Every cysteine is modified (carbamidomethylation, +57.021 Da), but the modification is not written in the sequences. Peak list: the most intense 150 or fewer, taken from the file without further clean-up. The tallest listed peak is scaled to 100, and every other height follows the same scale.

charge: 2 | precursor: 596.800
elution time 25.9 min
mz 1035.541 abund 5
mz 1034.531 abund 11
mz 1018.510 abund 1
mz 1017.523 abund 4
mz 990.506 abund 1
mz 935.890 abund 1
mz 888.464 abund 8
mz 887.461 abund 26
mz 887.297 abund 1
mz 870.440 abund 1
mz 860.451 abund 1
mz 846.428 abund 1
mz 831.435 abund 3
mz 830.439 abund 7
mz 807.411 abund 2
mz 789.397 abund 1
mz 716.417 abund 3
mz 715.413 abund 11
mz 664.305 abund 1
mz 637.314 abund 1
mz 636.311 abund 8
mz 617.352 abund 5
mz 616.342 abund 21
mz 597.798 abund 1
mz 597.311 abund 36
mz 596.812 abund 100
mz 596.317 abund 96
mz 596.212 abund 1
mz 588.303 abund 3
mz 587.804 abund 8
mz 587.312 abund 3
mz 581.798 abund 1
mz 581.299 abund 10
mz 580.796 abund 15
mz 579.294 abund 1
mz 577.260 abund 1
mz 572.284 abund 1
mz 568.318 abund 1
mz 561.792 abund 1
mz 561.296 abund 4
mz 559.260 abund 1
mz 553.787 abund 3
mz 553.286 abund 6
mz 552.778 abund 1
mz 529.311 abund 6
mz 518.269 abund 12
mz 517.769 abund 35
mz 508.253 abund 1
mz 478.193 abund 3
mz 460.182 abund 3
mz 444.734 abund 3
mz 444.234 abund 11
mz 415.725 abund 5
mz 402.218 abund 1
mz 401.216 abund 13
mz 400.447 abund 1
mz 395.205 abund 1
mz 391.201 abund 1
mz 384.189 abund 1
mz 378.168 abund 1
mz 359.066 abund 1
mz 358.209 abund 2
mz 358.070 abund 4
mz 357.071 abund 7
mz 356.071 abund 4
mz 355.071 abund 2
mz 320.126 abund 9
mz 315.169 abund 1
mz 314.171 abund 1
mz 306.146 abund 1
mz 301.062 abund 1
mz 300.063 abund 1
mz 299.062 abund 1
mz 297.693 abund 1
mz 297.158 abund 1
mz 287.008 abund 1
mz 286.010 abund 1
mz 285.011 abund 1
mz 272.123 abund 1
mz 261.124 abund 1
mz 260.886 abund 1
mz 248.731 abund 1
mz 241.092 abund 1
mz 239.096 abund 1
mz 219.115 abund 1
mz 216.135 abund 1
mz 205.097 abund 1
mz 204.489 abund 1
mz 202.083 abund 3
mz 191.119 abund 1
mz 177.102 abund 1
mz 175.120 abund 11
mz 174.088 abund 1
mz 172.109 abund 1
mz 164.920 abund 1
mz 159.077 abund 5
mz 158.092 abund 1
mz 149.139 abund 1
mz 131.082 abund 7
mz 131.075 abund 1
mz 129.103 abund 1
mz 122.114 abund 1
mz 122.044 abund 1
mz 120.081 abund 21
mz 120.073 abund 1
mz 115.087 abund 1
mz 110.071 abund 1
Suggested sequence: SAFGDVSKPER (prob. 90%)
Modified residues: none
Calculated monoisotopic mass: 1191.5884 Da
Bonds covered: 9 of 10
Organism: Homo sapiens
Measured neutral mass: 1191.585 Da
Order not fixed by the main ion series: P9-E10
Peak assignments: imm(F) 120.081; a2 131.082; y1-NH3 158.092; b2 159.077; y1 175.120; internal-FG-CO 177.102; internal-AF-CO 191.119; internal-FG 205.097; internal-SK 216.135; internal-AF 219.115; internal-GDV 272.123; b3 306.146; internal-FGD 320.126; y6(2+) 358.209; y3-NH3 384.189; y3 401.216; y3 iso1 402.218; y7(2+) 415.725; y8(2+) 444.234; y8(2+) iso1 444.734; b5-H2O 460.182; b5 478.193; y9(2+) 517.769; y9(2+) iso1 518.269; y4 529.311; y10(2+) 553.286; y10(2+) iso1 553.787; b6 577.260; precursor-H2O(2+) 587.804; precursor-H2O(2+) iso1 588.303; y5 616.342; y5 iso1 617.352; y6 715.413; y6 iso1 716.417; y7 830.439; y7 iso1 831.435; y8-NH3 870.440; y8 887.461; y8 iso1 888.464; y9 1034.531; y9 iso1 1035.541

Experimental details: Sampled organism(s): Homo sapiens. Fragmentation used: HCD.